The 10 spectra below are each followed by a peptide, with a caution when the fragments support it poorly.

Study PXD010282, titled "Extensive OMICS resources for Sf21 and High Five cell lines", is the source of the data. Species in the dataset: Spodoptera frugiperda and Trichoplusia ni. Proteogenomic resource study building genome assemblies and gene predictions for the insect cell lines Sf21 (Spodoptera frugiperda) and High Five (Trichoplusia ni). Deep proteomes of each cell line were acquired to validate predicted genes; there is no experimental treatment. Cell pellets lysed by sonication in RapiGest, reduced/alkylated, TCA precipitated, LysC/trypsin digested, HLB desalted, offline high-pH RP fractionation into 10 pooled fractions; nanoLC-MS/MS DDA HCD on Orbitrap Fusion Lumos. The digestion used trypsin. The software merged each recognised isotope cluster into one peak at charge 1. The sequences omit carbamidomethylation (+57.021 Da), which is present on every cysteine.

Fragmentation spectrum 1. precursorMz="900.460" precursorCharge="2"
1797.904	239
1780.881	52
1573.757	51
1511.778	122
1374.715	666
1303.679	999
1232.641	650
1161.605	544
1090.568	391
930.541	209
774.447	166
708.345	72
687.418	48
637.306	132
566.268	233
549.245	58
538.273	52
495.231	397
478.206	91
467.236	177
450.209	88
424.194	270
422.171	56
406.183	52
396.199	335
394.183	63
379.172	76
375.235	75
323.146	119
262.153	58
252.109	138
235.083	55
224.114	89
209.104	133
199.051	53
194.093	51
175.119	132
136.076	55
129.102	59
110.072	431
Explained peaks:
110.072 imm H
175.119 y1
209.104 internal HA
224.114 internal NH-CO
252.109 internal NH
262.153 y2
323.146 internal ANH
375.235 y3
394.183 internal ANHA
396.199 a4
406.183 b4-H2O
424.194 b4
467.236 a5
478.206 b5-NH3
495.231 b5
538.273 a6
549.245 b6-NH3
566.268 b6
637.306 b7
687.418 y6
708.345 b8
774.447 y7
930.541 y9
1090.568 y10
1161.605 y11
1232.641 y12
1303.679 y13
1374.715 y14
1511.778 y15
1797.904 p
Peptide call: TANHAAAACGVSAQILSR with an M+2 precursor, probability 99%
Share of listed intensity explained: 92%; Cleavages seen: 12 of 17; Neutral mass: 1798.905 Da (M+2 peak); Residues whose order the peaks leave open: T1-N3, G10-V11, A13-I15

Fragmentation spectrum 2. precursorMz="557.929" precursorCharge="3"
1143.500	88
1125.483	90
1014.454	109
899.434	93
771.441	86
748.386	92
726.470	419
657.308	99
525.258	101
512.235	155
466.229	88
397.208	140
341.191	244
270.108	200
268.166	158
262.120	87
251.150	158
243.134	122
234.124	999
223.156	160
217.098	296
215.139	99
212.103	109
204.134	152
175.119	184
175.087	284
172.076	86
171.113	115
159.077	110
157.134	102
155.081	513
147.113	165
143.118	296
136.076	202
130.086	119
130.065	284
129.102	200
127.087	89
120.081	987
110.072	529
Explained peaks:
110.072 imm H
120.081 imm F
127.087 internal PG-CO
129.102 y1-H2O
130.086 y1-NH3
143.118 internal GI-CO
147.113 y1
155.081 internal PG
171.113 internal GI
204.134 y2
215.139 internal IE-CO
234.124 a2
243.134 internal IE
262.120 b2
268.166 internal PGI
341.191 y3
397.208 internal PGIE
512.235 internal PGIED
525.258 y4-H2O
657.308 y5
899.434 y7
1014.454 y8
1125.483 y9-H2O
1143.500 y9
Peptide call: NFPGIEDLENW[Oxidation]HGK, probability 70%
Neutral mass: 1670.765 Da

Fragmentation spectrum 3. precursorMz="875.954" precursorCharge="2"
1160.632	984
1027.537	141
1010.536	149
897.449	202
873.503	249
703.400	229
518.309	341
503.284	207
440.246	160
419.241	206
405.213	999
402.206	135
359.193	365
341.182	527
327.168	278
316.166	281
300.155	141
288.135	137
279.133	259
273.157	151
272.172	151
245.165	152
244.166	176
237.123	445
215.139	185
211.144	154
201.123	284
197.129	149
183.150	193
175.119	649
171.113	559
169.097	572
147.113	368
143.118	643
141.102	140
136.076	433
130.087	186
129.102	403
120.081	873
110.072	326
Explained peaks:
120.081 imm F
129.102 y1-H2O
130.087 y1-NH3
143.118 a2
147.113 y1
171.113 b2
300.155 b3
503.284 y4
703.400 y6
873.503 y8
1160.632 y10
Peptide call: AVESGFPW[Trp->Kynurenin]GLTVEQVK, probability 40%
Neutral mass: 1749.893 Da

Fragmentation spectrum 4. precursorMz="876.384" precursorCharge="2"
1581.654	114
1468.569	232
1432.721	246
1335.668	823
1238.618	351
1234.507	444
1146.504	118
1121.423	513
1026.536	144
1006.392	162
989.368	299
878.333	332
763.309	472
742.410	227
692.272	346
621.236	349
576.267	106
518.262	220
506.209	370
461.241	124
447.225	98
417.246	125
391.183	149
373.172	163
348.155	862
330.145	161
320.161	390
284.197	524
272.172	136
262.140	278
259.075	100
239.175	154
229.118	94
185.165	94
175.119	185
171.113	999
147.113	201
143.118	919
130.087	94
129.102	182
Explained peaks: no assignments
Peptide call: not identified
Neutral mass: 1750.753 Da

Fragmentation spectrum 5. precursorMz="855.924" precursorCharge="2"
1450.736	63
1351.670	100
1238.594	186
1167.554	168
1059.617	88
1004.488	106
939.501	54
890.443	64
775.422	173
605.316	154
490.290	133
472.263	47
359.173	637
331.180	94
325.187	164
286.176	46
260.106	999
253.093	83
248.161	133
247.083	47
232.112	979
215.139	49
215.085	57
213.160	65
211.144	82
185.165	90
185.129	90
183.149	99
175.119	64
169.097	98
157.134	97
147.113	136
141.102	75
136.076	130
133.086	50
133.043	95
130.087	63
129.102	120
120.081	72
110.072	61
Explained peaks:
129.102 y1-H2O
130.087 y1-NH3
133.043 a1
136.076 imm Y
147.113 y1
157.134 internal IA-CO
185.129 internal IA
185.165 internal VI-CO
213.160 internal VI
232.112 a2
248.161 y2
260.106 b2
331.180 a3
359.173 b3
472.263 b4
490.290 y4
605.316 y5
775.422 y7
890.443 y8
1004.488 y9
1167.554 y10
1238.594 y11
1351.670 y12
1450.736 y13
Peptide call: CVVIAYNDGIDLETK with an M+1 precursor, probability 99%
Share of listed intensity explained: 81%; Cleavages seen: 11 of 14; Neutral mass: 1709.833 Da (M+1 peak); Residues whose order the peaks leave open: C1-V2, G9-I10, L12-E13

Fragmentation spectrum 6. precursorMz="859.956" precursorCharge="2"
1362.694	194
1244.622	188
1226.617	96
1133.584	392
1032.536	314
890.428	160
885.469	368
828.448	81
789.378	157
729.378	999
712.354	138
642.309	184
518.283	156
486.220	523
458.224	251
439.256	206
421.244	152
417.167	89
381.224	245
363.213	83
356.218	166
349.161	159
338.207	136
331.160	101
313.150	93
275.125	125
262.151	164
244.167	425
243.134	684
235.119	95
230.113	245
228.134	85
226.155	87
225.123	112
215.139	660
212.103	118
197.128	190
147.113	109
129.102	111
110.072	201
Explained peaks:
110.072 imm H
129.102 y1-H2O
147.113 y1
197.128 internal VP
212.103 internal PN
215.139 a2
225.123 b2-H2O
226.155 y2-H2O
230.113 internal TQ
235.119 internal HP
243.134 b2
244.167 y2
275.125 internal HH
313.150 internal TQT-H2O
331.160 internal TQT
338.207 b3-H2O
349.161 internal PNH
356.218 b3
363.213 y3-H2O
381.224 y3
439.256 b4-H2O
486.220 internal PNHH
518.283 y4
712.354 y6-NH3
729.378 y6
828.448 y7
885.469 y8
1032.536 y9
1133.584 y10
1244.622 y11-NH3
1362.694 y12
Peptide call: ELLTQTFGVPNHHPK with an M+1 precursor, probability 99%
Share of listed intensity explained: 85%; Cleavages seen: 11 of 14; Neutral mass: 1717.897 Da (M+1 peak); Residues whose order the peaks leave open: E1-L2, T4-Q5, P10-N11

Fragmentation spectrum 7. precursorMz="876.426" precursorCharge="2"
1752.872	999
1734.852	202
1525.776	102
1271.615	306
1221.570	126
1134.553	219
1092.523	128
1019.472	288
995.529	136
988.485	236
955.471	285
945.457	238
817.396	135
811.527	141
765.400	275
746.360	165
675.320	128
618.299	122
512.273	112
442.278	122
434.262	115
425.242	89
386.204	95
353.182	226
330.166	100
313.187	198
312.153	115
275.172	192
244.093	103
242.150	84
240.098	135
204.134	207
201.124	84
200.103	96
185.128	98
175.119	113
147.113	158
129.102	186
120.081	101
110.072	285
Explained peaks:
110.072 imm H
120.081 imm F
129.102 y1-H2O
147.113 y1
185.128 internal AL
200.103 internal AQ
204.134 y2
240.098 b3
242.150 internal LQ
275.172 y3
313.187 internal ALQ
353.182 b4
386.204 y4-NH3
618.299 b6
675.320 b7
746.360 b8
817.396 b9
945.457 b10
988.485 y9-H2O
1092.523 b11
1134.553 y11
1221.570 b12
1271.615 y12
Peptide call: AD[Dehydrated]ALQHGAAQFEQQAGK, probability 85%
Share of listed intensity explained: 53%; Cleavages seen: 13 of 16; Neutral mass: 1750.837 Da; Residues whose order the peaks leave open: A1-A3

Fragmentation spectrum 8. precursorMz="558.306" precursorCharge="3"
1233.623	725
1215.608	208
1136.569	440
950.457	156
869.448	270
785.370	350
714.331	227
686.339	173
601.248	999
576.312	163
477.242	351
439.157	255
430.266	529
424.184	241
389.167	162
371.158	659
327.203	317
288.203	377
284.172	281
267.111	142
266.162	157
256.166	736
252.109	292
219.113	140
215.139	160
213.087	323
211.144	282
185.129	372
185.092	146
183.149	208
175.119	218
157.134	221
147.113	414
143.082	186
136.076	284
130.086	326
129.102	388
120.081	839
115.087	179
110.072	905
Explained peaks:
110.072 imm H
115.087 a2
129.102 y1-H2O
130.086 y1-NH3
143.082 b2
147.113 y1
256.166 b3
266.162 y2-H2O
284.172 y2
327.203 b4
424.184 internal PPN[Deamidated]N
1136.569 y10
1215.608 y11-H2O
1233.623 y11
Peptide call: AALALPPN[Deamidated]NNLGLEHK, probability 35% or AALALPPNN[Deamidated]NLGLEHK, probability 30% or AALALPPNNN[Deamidated]LGLEHK, probability 20%
Neutral mass: 1671.896 Da

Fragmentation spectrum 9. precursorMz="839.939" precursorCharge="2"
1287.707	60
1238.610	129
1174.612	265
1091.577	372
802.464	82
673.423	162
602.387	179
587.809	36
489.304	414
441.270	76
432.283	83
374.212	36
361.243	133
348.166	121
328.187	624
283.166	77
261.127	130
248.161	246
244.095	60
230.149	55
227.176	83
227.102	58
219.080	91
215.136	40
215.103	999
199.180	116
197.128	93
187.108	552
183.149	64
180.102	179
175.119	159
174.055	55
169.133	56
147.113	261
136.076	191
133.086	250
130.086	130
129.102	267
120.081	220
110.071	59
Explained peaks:
129.102 y1-H2O
130.086 y1-NH3
147.113 y1
187.108 a2
199.180 internal LL-CO
215.103 b2
219.080 internal M[Oxidation]A
227.176 internal LL
230.149 y2-H2O
248.161 y2
261.127 internal LM[Oxidation]
328.187 b3
361.243 y3
374.212 internal LLM[Oxidation]
432.283 y4
441.270 b4
489.304 y5
602.387 y6
673.423 y7
802.464 y8
1091.577 y10
1174.612 y11-CH4SO
1238.610 y11
Peptide call: DVLLM[Oxidation]AW[Dioxidation]EALGALTK, probability 90%
Share of listed intensity explained: 76%; Cleavages seen: 12 of 14; Neutral mass: 1677.863 Da; Residues whose order the peaks leave open: D1-V2, A6-W7

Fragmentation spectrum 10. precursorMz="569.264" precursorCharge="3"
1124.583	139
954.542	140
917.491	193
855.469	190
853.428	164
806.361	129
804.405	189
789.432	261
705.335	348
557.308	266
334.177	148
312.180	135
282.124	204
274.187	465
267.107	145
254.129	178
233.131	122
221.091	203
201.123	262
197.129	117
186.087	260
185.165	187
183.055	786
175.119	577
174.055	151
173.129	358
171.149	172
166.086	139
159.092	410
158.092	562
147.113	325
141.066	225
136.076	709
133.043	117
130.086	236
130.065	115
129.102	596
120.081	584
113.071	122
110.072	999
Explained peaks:
110.072 imm H
158.092 a2
159.092 imm W
175.119 y1
186.087 b2
789.432 y7-CH4SO
853.428 y7
917.491 y8-CH4SO
Peptide call: NAWTDHQTSM[Oxidation]VMIR, probability 25% or NAWTDHQTSMVM[Oxidation]IR, probability 10%
Neutral mass: 1704.770 Da